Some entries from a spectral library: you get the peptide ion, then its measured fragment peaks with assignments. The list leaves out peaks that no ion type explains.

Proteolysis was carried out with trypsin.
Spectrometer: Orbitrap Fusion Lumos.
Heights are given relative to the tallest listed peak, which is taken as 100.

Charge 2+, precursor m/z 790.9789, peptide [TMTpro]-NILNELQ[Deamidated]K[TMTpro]
305.214|39 "whole tag"
419.256|66 "b1"
451.319|100 "y1"
504.346|15 "a2"
532.341|37 "b2"
645.425|40 "b3"
693.445|20 "y3"
759.464|18 "b4"
822.489|20 "y4"
888.512|38 "b5"
936.531|33 "y5"
1001.587|16 "b6"
1049.616|40 "y6"
1130.630|34 "b7"
1162.703|14 "y7"
Est. probability: 99%

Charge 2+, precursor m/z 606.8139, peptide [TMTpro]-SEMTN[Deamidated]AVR
175.119|53 "y1"
257.161|10 "y2-NH3"
305.213|8 "whole tag"
345.224|100 "y3"
392.246|4 "b1"
419.161|3 "internal-MTN[Deamidated]A"
443.223|4 "y4-NH3"
460.252|5 "y4"
521.290|14 "b2"
597.804|5 "prec-H2O++"
652.331|15 "b3"
692.337|17 "y6"
753.377|8 "b4"
821.377|5 "y7"
868.405|53 "b5"
939.440|28 "b6"
Est. probability: 99%